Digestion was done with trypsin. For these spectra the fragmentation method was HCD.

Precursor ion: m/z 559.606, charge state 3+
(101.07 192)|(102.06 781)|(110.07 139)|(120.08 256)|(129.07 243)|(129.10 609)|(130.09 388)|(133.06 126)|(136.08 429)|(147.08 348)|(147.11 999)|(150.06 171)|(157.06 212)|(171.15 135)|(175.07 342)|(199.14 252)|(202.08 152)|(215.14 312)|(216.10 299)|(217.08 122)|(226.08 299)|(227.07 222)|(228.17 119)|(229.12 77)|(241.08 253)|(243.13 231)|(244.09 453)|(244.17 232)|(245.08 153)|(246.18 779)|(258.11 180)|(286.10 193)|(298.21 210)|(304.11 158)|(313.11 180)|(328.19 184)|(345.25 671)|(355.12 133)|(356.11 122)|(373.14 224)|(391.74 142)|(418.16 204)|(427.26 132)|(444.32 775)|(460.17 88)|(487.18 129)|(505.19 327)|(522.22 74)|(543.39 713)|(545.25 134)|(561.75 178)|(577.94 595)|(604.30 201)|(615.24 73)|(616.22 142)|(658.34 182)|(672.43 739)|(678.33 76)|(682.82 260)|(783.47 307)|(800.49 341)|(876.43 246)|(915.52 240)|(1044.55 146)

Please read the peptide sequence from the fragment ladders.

The precursor ion (m/z 559.606, charge 3+) has a neutral mass of 1675.796 Da.

The y series goes from the C-terminus, and its starting value is water plus a proton (19.018):
y1 147.11: +128.09 = K
y2 246.18: +99.07 = V
y3 345.25: +99.07 = V
y4 444.32: +99.07 = V
y5 543.39: +99.07 = V
y6 672.43: +129.04 = E
y7 800.49: +128.06 = Q
y8 915.52: +115.03 = D
y9 1044.55: +129.03 = E
Remaining mass between the last y ion and MH+: 632.25 = an unassigned stretch

b series, reading in from the N-terminus, initial value a proton (1.007):
b2 175.07: +174.06 = a mass that would fit S + S
b3 304.11: +129.04 = E
b4 418.16: +114.05 = N
b5 505.19: +87.03 = S

Given the precursor mass, the b ion at 505.19 and the y ion at 1044.55 break bonds that are 128.07 apart: Q

These steps get as far as <174.06>ENSQEDQEVVVVK, leaving the gaps open.

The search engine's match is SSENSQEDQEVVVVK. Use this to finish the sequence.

Gap 174.06 -> SS (174.064)
The whole peptide comes to 1675.790 Da, against 1675.796 measured.

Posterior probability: 99%
Peak labels:
m/z 101.07: imm. Q
m/z 102.06: imm. E
m/z 129.10: y1-H2O
m/z 130.09: y1-NH3
m/z 147.08: a2
m/z 147.11: y1
m/z 157.06: b2-H2O
m/z 171.15: internal-VV-CO
m/z 175.07: b2
m/z 199.14: internal-VV
m/z 202.08: internal-NS
m/z 216.10: internal-SQ
m/z 217.08: internal-SE
m/z 226.08: internal-EN-H2O
m/z 227.07: internal-ED-H2O
m/z 228.17: y2-H2O
m/z 229.12: internal-EV
m/z 244.09: internal-EN
m/z 245.08: internal-ED
m/z 246.18: y2
m/z 258.11: internal-QE
m/z 286.10: b3-H2O
m/z 298.21: internal-VVV
m/z 304.11: b3
m/z 328.19: internal-EVV
m/z 345.25: y3
m/z 355.12: internal-QED-H2O
m/z 373.14: internal-QED
m/z 391.74: y7-H2O(2+)
m/z 418.16: b4
m/z 427.26: internal-EVVV
m/z 444.32: y4
m/z 487.18: b5-H2O
m/z 505.19: b5
m/z 543.39: y5
m/z 615.24: b6-H2O
m/z 616.22: b6-NH3
m/z 672.43: y6
m/z 783.47: y7-NH3
m/z 800.49: y7
m/z 915.52: y8
m/z 1044.55: y9